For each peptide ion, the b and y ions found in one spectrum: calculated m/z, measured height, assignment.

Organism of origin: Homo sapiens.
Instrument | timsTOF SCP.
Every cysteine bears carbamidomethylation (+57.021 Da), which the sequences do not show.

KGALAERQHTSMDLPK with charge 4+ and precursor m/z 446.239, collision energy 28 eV
244.166 55 y2
357.250 69 y3
464.731 69 y8²⁺
472.277 53 y4
496.275 64 b9²⁺
546.799 100 b10²⁺
690.349 39 y6
706.851 56 y12²⁺
713.349 85 b13²⁺

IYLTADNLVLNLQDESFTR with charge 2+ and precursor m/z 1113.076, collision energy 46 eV
276.167 73 y2
277.155 53 b2
390.239 100 b3
423.235 40 y3
491.286 61 b4
510.267 57 y4
562.324 55 b5
639.310 35 y5
677.350 50 b6
754.337 61 y6
791.393 62 b7
882.395 85 y7
904.477 23 b8
995.479 35 y8
1003.546 38 b9
1109.522 42 y9
1116.630 37 b10
1222.606 29 y10
1321.675 50 y11
1343.757 32 b12
1471.816 13 b13

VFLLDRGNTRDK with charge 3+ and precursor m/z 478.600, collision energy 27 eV
247.144 12 b2
360.228 6 b3
401.235 7 b7²⁺
418.241 11 y3
423.731 11 y7²⁺
481.244 12 y8²⁺
519.289 11 y4
537.786 60 y9²⁺
586.830 15 b10²⁺
594.328 100 y10²⁺
633.331 9 y5
667.862 58 y11²⁺
690.353 4 y6

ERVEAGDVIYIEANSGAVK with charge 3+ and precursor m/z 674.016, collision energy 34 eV
374.240 7 y4
379.177 30 b7²⁺
385.219 29 b3
428.712 40 b8²⁺
444.743 33 y9²⁺
461.272 24 y5
485.254 34 b9²⁺
514.262 13 b4
566.785 28 b10²⁺
575.315 14 y6
582.817 24 y11²⁺
623.327 24 b11²⁺
642.321 18 b6
646.352 11 y7
718.375 7 y14²⁺
723.367 33 b13²⁺
757.348 91 b7
775.394 100 y8
856.416 51 b8
888.479 17 y9
969.500 26 b9
1051.542 12 y10
1132.563 19 b10
1164.626 13 y11

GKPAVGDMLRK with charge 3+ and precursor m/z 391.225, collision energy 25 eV
354.214 36 b4
409.731 63 y7²⁺
416.298 60 y3
445.250 63 y8²⁺
493.776 32 y9²⁺
513.282 21 b10²⁺
547.338 35 y4
662.365 22 y5
719.387 100 y6
818.455 42 y7
889.492 43 y8

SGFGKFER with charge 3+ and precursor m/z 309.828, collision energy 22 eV
392.211 86 y6²⁺
451.230 95 y3
477.246 63 b5
579.325 52 y4
636.346 100 y5

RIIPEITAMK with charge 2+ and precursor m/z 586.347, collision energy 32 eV
278.153 94 y2
349.190 100 y3
383.277 71 b3
450.238 85 y4
563.322 73 y5
609.372 72 b5
692.365 64 y6
722.456 84 b6
789.417 88 y7
823.504 60 b7
894.541 97 b8
1025.581 67 b9

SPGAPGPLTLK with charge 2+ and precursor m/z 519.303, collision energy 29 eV
242.114 63 b3
260.197 34 y2
313.151 67 b4
361.245 38 y3
474.329 32 y4
564.278 36 b7
571.381 34 y5
628.403 50 y6
677.362 13 b8
725.456 100 y7
778.409 41 b9
796.493 27 y8
853.514 33 y9
950.567 15 y10

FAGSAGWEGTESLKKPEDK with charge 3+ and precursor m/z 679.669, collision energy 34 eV
219.113 75 b2
262.140 69 y2
276.134 49 b3
434.203 65 b5
488.235 45 y4
491.225 66 b6
587.819 86 y10²⁺
616.330 67 y5
680.851 83 y12²⁺
744.425 38 y6
773.891 80 y13²⁺
775.386 24 b15²⁺
802.402 82 y14²⁺
837.920 89 y15²⁺
881.436 72 y16²⁺
888.434 38 b17²⁺
909.947 100 y17²⁺
944.541 68 y8
945.466 80 y18²⁺
945.947 76 b18²⁺
1231.653 53 y11

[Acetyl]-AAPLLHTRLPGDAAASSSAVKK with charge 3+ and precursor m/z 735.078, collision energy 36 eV
275.208 48 y2
395.229 55 b4
451.764 75 b8²⁺
619.377 59 y6
642.857 84 b12²⁺
645.372 72 b6
706.409 35 y7
729.407 100 y15²⁺
848.460 78 y17²⁺
848.484 55 y9
905.003 29 y18²⁺
915.479 75 b19²⁺
919.521 42 y10
965.013 51 b20²⁺
1188.622 52 y13

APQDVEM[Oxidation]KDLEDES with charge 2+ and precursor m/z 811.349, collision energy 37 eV
297.156 100 b3
350.119 73 y3
412.183 73 b4
479.162 78 y4
511.251 90 b5
640.294 51 b6
707.273 45 y6
915.424 56 b8
982.403 31 y8
1030.451 16 b9
1111.446 69 y9
1143.535 85 b10
1272.578 27 b11
1325.541 23 y11

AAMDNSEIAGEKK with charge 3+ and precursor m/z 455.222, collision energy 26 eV
275.208 38 y2
404.250 8 y3
431.237 8 y8²⁺
461.272 37 y4
488.259 32 y9²⁺
503.192 23 b5
532.309 65 y5
545.772 46 y10²⁺
590.224 19 b6
611.293 68 y11²⁺
645.393 100 y6
646.811 46 y12²⁺
719.266 30 b7
774.436 41 y7
832.351 14 b8
861.468 38 y8
975.511 35 y9
1090.537 31 y10

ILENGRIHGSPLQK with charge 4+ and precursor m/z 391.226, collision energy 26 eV
342.195 56 b6²⁺
388.255 14 y3
467.267 100 b8²⁺
485.308 46 y4
539.294 17 b10²⁺
546.817 86 y10²⁺
587.820 57 b11²⁺
603.839 60 y11²⁺
629.362 47 y6
668.360 63 y12²⁺
683.383 66 b6
766.421 67 y7
796.468 39 b7
879.505 48 y8